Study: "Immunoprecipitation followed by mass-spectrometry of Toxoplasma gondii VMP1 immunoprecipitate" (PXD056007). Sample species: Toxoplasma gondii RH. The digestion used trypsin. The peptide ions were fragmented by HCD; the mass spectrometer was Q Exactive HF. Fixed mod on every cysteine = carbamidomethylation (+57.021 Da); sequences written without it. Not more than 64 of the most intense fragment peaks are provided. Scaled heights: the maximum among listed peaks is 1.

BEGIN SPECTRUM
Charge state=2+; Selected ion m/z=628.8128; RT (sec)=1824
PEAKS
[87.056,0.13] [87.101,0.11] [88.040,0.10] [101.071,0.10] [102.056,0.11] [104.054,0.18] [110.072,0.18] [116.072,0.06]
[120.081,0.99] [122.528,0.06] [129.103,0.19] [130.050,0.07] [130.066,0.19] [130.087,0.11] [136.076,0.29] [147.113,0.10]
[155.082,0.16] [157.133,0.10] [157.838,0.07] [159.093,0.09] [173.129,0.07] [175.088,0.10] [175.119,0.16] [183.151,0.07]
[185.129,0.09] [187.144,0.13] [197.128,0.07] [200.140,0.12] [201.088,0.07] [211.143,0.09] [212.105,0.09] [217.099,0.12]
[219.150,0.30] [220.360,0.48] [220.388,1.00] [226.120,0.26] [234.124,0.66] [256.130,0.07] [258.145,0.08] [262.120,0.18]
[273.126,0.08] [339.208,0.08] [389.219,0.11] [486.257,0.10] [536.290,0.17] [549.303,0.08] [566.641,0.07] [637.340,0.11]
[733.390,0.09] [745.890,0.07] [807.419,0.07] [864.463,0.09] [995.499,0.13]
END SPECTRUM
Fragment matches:
87.056,a1
101.071,imm(Q)
104.054,imm(M)
120.081,imm(F)
129.103,y1-18
130.087,y1-17
147.113,y1
234.124,a2
258.145,y2-17
262.120,b2
389.219,y3
536.290,y4
637.340,y5
733.390,y6-17
864.463,y7
995.499,y8
Leading candidate: NFMNLTFNQK
Probability: 90%
Runners-up: none
Modified residues: none; Theoretical neutral mass: 1255.6019 Da; Share of listed intensity explained: 39%; Protein: IMC sub-compartment protein ISP3 (BN1205_101640, B9PJE6); Organism: Toxoplasma gondii; Observed mass: 1255.611 Da